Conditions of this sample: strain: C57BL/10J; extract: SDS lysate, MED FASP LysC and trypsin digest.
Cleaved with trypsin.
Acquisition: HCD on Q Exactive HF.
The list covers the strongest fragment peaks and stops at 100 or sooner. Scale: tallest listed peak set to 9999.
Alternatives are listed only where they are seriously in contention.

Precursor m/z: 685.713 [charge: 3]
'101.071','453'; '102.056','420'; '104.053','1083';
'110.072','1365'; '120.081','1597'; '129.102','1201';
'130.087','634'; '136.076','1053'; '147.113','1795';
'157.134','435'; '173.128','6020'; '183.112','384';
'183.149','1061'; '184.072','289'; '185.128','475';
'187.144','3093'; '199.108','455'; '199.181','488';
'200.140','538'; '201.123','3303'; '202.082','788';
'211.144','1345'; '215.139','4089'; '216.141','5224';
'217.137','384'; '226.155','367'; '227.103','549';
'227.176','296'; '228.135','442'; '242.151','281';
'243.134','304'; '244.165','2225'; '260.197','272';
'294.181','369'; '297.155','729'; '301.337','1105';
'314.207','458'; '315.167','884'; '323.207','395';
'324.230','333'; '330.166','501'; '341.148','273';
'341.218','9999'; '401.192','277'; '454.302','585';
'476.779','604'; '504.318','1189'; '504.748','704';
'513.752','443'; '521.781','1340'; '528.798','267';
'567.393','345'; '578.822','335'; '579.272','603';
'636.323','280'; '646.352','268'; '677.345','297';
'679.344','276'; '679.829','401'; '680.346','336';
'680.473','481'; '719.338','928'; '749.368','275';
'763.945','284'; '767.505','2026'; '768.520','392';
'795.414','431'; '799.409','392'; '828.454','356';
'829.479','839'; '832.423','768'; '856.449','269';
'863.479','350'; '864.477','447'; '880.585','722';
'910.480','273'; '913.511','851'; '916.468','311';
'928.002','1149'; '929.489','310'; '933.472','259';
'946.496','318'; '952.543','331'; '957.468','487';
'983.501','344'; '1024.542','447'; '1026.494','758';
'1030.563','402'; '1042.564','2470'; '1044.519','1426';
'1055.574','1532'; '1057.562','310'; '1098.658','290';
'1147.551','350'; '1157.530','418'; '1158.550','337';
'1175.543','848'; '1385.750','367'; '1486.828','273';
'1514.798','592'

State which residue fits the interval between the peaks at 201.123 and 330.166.
The gap is 129.043, which matches glutamate (E), residue mass 129.043.

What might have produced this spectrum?
SLEAARGNGTSMISLIIPPK
Est. probability: 0.99

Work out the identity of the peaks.
m/z 341.218: y3
m/z 173.128: a2
m/z 215.139: LE-CO internal
m/z 201.123: b2
m/z 244.165: y2
m/z 767.505: y7
m/z 147.113: y1
m/z 1044.519: b11
m/z 211.144: IP internal
m/z 129.102: y1-H2O
m/z 928.002: y18++
m/z 104.053: imm M
m/z 183.149: IP-CO internal
m/z 1175.543: b12
m/z 1026.494: b11-H2O
m/z 880.585: y8
m/z 130.087: y1-NH3
m/z 579.272: b12-H2O++
m/z 454.302: y4
m/z 330.166: b3
m/z 199.181: LI-CO internal
m/z 957.468: b10
m/z 680.473: y6
m/z 314.207: ISL internal
m/z 513.752: b11-H2O++
m/z 102.056: imm E
m/z 1157.530: b12-H2O
m/z 679.829: b14-NH3++
m/z 323.207: y3-H2O
m/z 799.409: b8
m/z 183.112: b2-H2O
m/z 226.155: y2-H2O
m/z 863.479: y17++
m/z 1147.551: a12
m/z 567.393: y5
m/z 324.230: IIP internal
m/z 946.496: b19-NH3++
m/z 243.134: LE internal
m/z 227.176: LI internal
m/z 1098.658: y10
Looks chimeric with: NSIPEPIDPLFK [z=2] - b2 202.082, y2 294.181, b3 315.167, y4 504.318, y7 829.479, y9 1055.574